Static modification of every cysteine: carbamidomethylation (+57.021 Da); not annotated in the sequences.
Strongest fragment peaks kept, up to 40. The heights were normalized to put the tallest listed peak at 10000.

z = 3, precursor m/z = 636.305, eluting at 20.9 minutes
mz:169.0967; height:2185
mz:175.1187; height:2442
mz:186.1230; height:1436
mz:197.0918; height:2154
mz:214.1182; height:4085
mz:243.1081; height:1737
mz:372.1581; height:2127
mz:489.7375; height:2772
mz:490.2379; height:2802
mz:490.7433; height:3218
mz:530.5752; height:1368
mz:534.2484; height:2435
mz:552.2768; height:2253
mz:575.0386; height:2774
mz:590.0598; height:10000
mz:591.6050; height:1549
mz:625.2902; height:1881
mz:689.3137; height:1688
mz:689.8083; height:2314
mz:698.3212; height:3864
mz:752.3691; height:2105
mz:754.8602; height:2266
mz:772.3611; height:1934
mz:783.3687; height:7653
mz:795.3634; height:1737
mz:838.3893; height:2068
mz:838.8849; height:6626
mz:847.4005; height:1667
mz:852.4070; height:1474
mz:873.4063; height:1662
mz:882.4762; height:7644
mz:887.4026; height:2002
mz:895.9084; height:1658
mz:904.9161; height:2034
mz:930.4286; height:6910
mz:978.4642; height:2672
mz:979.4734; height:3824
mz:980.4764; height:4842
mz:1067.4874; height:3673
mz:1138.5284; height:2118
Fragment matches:
552.2768: y6
772.3611: y8 +GY
873.4063: y9 +T
930.4286: y10 +G
1067.4874: y11 +H
534.2484: y11²⁺
1138.5284: y12 +A
698.3212: y14²⁺ +EQ
754.8602: y15²⁺ +L
783.3687: y16²⁺ +G
847.4005: y17²⁺ +Q
214.1182: b2 +VN
689.3137: y14-H2O²⁺
689.8083: y14-NH3²⁺
838.3893: y17-H2O²⁺
838.8849: y17-NH3²⁺
895.9084: y18-NH3²⁺
197.0918: b2-NH3
186.1230: a2
243.1081: internal NQ
Top candidate: VNQGLEQAHGTGYGGSGFK (99%)
Modifications: none; Molecular formula: C82H123N25O28; Matched intensity: 49%; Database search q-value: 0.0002; Stretches of unproven order: V1-N2, E6-Q7, G12-Y13, G14-K19

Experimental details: Sample organism: Nicotiana benthamiana. The sample: material: leaf; treatment: AZD-8055 (TOR inhibitor); dose: 10 µM. enzyme=trypsin. The fragmentation method was HCD, and the measurements were made on Q Exactive.